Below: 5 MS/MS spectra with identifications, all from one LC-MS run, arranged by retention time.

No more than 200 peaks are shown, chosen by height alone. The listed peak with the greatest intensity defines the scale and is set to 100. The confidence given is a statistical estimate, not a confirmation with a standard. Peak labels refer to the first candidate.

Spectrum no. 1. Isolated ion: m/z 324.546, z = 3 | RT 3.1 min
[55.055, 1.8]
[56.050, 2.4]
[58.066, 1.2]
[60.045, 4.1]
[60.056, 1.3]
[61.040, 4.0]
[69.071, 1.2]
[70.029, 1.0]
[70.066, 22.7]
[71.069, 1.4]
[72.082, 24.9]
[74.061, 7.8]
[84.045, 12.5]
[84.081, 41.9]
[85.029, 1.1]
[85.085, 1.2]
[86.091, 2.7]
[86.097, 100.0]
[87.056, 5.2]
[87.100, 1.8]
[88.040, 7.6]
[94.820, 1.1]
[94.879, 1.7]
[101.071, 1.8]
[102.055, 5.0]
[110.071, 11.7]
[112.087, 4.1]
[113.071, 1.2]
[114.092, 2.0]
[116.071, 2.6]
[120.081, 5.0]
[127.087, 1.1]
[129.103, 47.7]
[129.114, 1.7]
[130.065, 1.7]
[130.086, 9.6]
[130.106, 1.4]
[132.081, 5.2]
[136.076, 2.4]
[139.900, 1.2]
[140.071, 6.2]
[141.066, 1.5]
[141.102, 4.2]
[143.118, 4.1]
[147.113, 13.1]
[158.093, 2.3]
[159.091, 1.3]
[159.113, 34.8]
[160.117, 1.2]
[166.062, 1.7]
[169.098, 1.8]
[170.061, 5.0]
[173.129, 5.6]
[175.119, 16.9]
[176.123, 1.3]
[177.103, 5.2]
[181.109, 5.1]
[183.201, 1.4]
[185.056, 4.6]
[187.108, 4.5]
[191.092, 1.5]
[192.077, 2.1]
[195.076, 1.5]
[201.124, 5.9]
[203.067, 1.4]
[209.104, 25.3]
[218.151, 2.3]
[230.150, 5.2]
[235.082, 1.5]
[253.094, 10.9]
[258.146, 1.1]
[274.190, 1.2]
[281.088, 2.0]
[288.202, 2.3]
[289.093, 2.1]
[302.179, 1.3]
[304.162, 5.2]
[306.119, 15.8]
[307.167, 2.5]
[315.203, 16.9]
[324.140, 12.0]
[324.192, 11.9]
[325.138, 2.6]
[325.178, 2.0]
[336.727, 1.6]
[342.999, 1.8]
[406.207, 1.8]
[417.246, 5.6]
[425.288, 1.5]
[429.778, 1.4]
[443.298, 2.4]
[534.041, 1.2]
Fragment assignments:
147.113: y1 +K
74.061: y1^2
218.151: y2 +A
315.203: y3 +P
443.298: y4 +K
336.727: y6^2 +TK
429.778: y8^2 +SV
201.124: b2 +LS
129.103: y1-H2O
130.086: y1-NH3
425.288: y4-H2O
173.129: a2
60.045: Imm-S
70.066: Imm-P
72.082: Imm-V
84.081: Imm-K-NH3
86.097: Imm-L/I
71.069: Imm-P+i
85.085: Imm-K-NH3+i
87.100: Imm-L/I+i
Interpretation: LSVTKKPAK (prob. 0.99)
Modifications: none; Neutral mass: 970.616 Da

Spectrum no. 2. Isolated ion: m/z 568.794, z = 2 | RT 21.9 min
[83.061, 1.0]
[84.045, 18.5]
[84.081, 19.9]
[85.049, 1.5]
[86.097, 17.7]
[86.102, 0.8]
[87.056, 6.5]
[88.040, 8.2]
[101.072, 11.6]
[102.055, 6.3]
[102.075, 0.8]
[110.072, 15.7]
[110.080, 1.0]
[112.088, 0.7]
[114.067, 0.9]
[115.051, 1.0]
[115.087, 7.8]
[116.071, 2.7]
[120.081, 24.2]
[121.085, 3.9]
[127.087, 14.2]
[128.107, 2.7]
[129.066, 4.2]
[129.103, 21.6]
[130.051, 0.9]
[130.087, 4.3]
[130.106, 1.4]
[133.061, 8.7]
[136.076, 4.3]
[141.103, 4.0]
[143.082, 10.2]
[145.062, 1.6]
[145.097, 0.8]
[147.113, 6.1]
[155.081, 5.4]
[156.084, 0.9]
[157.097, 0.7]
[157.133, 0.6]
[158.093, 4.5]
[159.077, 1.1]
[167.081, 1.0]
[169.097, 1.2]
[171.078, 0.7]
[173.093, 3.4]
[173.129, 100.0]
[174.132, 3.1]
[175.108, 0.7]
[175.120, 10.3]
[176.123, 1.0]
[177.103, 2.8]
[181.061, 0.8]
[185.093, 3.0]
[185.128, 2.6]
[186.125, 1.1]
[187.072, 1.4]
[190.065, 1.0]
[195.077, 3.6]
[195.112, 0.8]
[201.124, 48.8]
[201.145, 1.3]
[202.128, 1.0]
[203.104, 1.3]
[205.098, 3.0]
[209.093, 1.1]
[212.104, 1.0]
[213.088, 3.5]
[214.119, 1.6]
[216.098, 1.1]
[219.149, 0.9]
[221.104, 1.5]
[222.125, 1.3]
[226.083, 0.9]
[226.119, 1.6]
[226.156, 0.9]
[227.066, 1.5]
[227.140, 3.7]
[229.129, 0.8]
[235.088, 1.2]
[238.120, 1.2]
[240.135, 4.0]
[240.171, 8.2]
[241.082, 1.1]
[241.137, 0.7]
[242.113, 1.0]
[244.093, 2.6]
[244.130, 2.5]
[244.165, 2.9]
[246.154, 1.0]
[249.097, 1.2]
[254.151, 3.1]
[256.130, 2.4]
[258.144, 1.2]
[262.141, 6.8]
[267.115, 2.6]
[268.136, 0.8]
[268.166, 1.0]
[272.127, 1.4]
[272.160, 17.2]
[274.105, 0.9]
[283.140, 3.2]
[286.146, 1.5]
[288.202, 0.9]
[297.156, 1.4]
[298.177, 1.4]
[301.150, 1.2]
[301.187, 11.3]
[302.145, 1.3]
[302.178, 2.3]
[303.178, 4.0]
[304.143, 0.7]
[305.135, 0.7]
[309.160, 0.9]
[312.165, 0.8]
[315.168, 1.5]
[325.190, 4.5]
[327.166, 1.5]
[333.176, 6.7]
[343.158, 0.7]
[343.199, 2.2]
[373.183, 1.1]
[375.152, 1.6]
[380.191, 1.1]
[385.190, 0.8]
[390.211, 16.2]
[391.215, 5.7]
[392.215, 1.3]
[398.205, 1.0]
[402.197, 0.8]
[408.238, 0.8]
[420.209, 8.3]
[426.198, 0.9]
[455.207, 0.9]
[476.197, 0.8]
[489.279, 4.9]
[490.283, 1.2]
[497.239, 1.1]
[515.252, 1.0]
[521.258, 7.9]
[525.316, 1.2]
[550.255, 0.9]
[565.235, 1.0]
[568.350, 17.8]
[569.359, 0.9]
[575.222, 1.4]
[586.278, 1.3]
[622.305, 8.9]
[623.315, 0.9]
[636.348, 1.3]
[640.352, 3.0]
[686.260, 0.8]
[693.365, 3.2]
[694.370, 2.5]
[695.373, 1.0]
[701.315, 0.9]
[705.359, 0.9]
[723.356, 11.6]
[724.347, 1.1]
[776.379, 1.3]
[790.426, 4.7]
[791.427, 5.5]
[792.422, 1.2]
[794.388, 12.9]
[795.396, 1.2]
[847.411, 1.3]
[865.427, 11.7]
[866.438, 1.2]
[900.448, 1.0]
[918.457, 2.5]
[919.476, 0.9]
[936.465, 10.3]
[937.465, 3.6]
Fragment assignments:
147.113: y1 +K
262.141: y2 +D
333.176: y3 +A
420.209: y4 +S
521.258: y5 +T
622.305: y6 +T
723.356: y7 +T
794.388: y8 +A
865.427: y9 +A
936.465: y10 +A
201.124: b2 +SL
272.160: b3 +A
343.199: b4 +A
129.103: y1-H2O
130.087: y1-NH3
244.130: y2-H2O
315.168: y3-H2O
402.197: y4-H2O
776.379: y8-H2O
847.411: y9-H2O
918.457: y10-H2O
254.151: b3-H2O
325.190: b4-H2O
173.129: a2
244.165: a3
115.087: int. AA-CO
143.082: int. AA
145.097: int. AT-CO
155.081: int. AT-H2O
157.133: int. LA-CO
159.077: int. SA
173.093: int. AT
175.108: int. TT-CO
185.093: int. TT-H2O
185.128: int. LA
187.072: int. AD
203.104: int. TT
214.119: int. AAA
274.105: int. SAD
375.152: int. TSAD
84.081: Imm-K-NH3
86.097: Imm-L/I
88.040: Imm-D
130.106: y1-H2O+i
156.084: int. AT-H2O+i
174.132: a2+i
202.128: b2+i
795.396: y8+i
866.438: y9+i
937.465: y10+i
Interpretation: SLAAATTTSADK (prob. 0.99)
Modifications: none; Organism: Arabidopsis thaliana; Neutral mass: 1135.573 Da

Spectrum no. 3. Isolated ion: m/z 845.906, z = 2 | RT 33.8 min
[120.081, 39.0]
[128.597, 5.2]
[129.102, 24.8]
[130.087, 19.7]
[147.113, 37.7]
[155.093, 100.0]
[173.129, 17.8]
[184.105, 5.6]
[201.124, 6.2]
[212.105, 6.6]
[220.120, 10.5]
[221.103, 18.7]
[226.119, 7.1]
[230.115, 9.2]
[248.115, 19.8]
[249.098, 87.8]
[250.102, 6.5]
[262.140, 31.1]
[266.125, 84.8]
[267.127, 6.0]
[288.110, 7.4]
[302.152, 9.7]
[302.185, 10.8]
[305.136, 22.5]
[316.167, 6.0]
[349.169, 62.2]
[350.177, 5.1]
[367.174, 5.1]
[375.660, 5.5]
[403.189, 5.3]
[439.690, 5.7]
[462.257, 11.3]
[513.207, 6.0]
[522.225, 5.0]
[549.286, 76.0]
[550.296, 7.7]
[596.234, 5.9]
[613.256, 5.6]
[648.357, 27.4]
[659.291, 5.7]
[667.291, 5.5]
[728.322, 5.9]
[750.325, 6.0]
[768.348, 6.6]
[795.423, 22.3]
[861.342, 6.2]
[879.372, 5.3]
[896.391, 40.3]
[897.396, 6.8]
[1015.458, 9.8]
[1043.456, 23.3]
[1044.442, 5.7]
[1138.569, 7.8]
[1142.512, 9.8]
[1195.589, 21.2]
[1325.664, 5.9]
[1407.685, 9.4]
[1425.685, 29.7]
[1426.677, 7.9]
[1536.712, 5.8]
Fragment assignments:
147.113: y1 +K
262.140: y2 +D
349.169: y3 +S
462.257: y4 +L
549.286: y5 +S
648.357: y6 +V
795.423: y7 +F
1138.569: y11
1195.589: y12 +G
1425.685: y14 +TE
266.125: b2 +HQ
367.174: b3 +T
667.291: b7
896.391: b9 +TQ
1043.456: b10 +F
522.225: b10^2
1142.512: b11 +V
129.102: y1-H2O
130.087: y1-NH3
1407.685: y14-H2O
1536.712: y15-NH3
248.115: b2-H2O
249.098: b2-NH3
750.325: b8-H2O
375.660: b8-H2O^2
879.372: b9-NH3
439.690: b9-H2O^2
1015.458: a10
173.129: int. SL-CO
201.124: int. SL
212.105: int. QT-H2O
230.115: int. QT
120.081: Imm-F
250.102: b2-NH3+i
267.127: b2+i
897.396: b9+i
1426.677: y14+i
Interpretation: HQTEGGGTQFVSLSDK (prob. 0.99)
Modifications: none; Neutral mass: 1689.797 Da

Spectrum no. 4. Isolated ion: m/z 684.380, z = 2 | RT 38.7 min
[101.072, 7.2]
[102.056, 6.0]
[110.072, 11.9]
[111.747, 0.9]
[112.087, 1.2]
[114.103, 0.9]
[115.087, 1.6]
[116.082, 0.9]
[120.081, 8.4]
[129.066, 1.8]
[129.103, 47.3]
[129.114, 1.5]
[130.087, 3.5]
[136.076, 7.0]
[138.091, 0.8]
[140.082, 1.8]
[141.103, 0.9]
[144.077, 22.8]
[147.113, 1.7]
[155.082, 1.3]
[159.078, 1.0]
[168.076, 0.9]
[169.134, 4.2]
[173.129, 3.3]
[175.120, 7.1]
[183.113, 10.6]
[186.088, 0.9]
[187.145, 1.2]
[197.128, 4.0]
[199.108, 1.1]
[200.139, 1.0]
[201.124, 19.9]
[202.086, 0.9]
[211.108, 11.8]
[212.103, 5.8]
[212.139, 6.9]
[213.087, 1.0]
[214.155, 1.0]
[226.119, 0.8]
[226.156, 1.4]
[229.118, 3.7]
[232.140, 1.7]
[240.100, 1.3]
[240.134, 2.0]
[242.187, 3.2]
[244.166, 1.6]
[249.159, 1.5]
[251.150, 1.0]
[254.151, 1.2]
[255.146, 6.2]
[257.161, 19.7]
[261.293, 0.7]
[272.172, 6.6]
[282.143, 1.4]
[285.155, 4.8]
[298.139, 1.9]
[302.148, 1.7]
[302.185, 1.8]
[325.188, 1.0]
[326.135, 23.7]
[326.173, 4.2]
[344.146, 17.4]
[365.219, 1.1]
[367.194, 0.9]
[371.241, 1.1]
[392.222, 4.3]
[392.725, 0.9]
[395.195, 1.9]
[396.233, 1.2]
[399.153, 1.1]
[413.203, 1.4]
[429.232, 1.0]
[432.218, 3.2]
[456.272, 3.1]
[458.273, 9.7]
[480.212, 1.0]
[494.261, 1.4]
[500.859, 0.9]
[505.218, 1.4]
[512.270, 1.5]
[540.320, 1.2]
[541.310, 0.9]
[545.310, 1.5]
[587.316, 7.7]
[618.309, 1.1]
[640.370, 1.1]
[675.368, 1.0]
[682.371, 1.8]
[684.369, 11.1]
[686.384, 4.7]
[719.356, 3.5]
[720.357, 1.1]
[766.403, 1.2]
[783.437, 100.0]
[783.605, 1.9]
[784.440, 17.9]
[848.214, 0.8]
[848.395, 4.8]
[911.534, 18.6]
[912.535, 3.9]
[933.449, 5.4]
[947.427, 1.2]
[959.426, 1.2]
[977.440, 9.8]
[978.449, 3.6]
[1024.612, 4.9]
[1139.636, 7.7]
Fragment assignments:
175.120: y1 +R
272.172: y2 +P
371.241: y3 +V
458.273: y4 +S
587.316: y5 +E
686.384: y6 +V
783.437: y7 +P
392.222: y7^2
911.534: y8 +K
456.272: y8^2
1024.612: y9 +I
1139.636: y10 +D
229.118: b2 +EV
344.146: b3 +D
255.146: y2-NH3
766.403: y7-NH3
211.108: b2-H2O
326.135: b3-H2O
102.056: a1
201.124: a2
169.134: int. PV-CO
197.128: int. PV
226.156: int. KP
242.187: int. IK
326.173: int. PVE
413.203: int. PVES
512.270: int. PVESV
112.087: Imm-R-NH3
129.114: Imm-R
392.725: y7^2+i
784.440: y7+i
912.535: y8+i
Interpretation: EVDIKPVESVPR (prob. 0.99)
Modifications: none; Organism: Arabidopsis thaliana; Neutral mass: 1366.745 Da

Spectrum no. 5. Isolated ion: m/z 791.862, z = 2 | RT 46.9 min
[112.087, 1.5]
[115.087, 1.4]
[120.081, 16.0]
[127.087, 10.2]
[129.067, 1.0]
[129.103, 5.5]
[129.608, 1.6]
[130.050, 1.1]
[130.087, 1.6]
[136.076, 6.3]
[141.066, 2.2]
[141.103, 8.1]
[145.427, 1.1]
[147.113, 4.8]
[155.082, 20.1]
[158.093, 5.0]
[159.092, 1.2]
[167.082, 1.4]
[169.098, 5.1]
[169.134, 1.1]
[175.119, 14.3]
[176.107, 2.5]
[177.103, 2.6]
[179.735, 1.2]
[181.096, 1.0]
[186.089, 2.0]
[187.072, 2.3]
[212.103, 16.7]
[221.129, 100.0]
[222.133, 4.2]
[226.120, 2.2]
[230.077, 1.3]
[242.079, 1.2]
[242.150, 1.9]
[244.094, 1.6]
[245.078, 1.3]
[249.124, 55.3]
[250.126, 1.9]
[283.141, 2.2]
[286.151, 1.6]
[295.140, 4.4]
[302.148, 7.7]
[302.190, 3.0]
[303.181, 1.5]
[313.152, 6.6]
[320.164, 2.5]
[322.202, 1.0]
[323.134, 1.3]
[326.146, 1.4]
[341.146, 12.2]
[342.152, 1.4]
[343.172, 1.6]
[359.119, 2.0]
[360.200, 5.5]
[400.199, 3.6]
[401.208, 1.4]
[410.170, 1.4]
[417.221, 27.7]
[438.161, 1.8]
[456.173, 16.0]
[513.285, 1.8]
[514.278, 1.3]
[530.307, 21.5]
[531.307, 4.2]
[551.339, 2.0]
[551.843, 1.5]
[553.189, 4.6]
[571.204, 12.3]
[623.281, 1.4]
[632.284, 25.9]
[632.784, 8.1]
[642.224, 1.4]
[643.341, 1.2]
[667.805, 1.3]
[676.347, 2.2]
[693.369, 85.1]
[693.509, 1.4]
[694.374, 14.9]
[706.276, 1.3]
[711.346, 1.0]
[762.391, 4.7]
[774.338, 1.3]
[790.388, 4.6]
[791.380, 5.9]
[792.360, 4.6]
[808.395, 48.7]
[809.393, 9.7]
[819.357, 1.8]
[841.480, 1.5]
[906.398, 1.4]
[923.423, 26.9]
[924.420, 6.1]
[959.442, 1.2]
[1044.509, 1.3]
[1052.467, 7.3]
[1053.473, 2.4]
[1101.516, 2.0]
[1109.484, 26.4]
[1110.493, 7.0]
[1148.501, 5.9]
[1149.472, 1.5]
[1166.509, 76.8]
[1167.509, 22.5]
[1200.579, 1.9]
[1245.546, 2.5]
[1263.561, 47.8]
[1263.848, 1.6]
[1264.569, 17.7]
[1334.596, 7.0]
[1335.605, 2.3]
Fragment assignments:
175.119: y1 +R
303.181: y2 +Q
360.200: y3 +G
530.307: y5 +LG
693.369: y6 +Y
808.395: y7 +D
923.423: y8 +D
1052.467: y9 +E
1109.484: y10 +G
1263.561: y12 +PG
632.284: y12^2
1334.596: y13 +A
667.805: y13^2
249.124: b2 +TF
320.164: b3 +A
1166.509: b11
158.093: y1-NH3
286.151: y2-NH3
343.172: y3-NH3
400.199: y4-NH3
513.285: y5-NH3
676.347: y6-NH3
906.398: y8-NH3
1149.472: y11-NH3
1245.546: y12-H2O
623.281: y12-H2O^2
302.148: b3-H2O
1148.501: b11-H2O
221.129: a2
127.087: int. PG-CO
141.103: int. AP-CO
155.082: int. PG
169.098: int. AP
186.089: int. GQ
187.072: int. GE
212.103: int. PGG
226.120: int. APG
244.094: int. GGE
245.078: int. ED
283.141: int. APGG
341.146: int. PGGE
359.119: int. GGED
456.173: int. PGGED
571.204: int. PGGEDD
112.087: Imm-R-NH3
120.081: Imm-F
136.076: Imm-Y
222.133: a2+i
250.126: b2+i
342.152: int. PGGE+i
531.307: y5+i
632.784: y12^2+i
694.374: y6+i
809.393: y7+i
924.420: y8+i
1053.473: y9+i
1110.493: y10+i
1167.509: b11+i
1264.569: y12+i
1335.605: y13+i
Interpretation: TFAPGGEDDYLGGQR (prob. 0.99)
Modifications: none; Neutral mass: 1581.709 Da

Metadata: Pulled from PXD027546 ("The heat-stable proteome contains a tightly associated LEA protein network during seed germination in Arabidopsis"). The sample analysed here came from Arabidopsis thaliana. The study follows Arabidopsis seed germination over 72 hours, from dry seed through 24, 36, 48, 60 and 72 hours after imbibition. It focuses on the heat-stable proteome, including late embryogenesis abundant proteins, alongside primary metabolites. Three biological replicates per time point were used for proteomics. Sample details: strain: Col-0; genotype: wild type; extract: heat-stable protein fraction. The protein sample was treated with trypsin for digestion. Spectra were acquired by HCD fragmentation; the instrument was Q Exactive HF.